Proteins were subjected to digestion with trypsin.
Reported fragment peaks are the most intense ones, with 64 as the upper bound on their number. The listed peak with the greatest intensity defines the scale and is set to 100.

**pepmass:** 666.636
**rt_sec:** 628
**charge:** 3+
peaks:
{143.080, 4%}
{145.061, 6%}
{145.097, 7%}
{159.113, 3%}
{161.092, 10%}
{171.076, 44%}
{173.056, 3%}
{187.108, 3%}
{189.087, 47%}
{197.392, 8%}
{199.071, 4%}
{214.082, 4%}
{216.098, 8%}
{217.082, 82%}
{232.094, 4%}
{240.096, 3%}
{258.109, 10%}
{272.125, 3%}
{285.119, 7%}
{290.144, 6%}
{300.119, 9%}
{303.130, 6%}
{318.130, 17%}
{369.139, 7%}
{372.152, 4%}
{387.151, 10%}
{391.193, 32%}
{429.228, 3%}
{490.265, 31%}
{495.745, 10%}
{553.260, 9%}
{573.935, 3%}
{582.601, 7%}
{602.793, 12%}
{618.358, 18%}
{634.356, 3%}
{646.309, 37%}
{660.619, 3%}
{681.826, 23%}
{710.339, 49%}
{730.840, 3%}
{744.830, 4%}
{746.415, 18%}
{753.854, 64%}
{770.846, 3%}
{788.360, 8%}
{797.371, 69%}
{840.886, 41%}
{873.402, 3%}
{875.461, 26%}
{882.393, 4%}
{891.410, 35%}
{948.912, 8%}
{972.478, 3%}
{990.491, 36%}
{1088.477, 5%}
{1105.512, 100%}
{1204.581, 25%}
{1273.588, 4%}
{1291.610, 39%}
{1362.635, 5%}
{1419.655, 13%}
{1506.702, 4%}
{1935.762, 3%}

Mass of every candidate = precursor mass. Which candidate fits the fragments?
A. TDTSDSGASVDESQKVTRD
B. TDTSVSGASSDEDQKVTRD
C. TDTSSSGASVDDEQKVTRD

Option C. b and y ions matched: 11 for A, 15 for B and 23 for C.

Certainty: very strong
Explained peaks: 290.144 is y2, 391.193 is y3, 490.265 is y4, 618.358 is y5, 746.415 is y6, 875.461 is y7, 990.491 is y8, 495.745 is y8++, 1105.512 is y9, 553.260 is y9++, 1204.581 is y10, 602.793 is y10++, 1291.610 is y11, 646.309 is y11++, 681.826 is y12++, 710.339 is y13++, 1506.702 is y14, 753.854 is y14++, 797.371 is y15++, 840.886 is y16++, 891.410 is y17++, 217.082 is b2, 318.130 is b3, 429.228 is y7-H2O++, 972.478 is y8-H2O, 1088.477 is y9-NH3, 788.360 is y15-H2O++, 199.071 is b2-H2O, 300.119 is b3-H2O, 387.151 is b4-H2O, 189.087 is a2, 145.061 is int. SG, 159.113 is int. SV-CO, 187.108 is int. SV, 214.082 is int. SSG-H2O, 216.098 is int. SGA, 232.094 is int. SSG, 240.096 is int. EQ-H2O, 258.109 is int. EQ, 303.130 is int. SSGA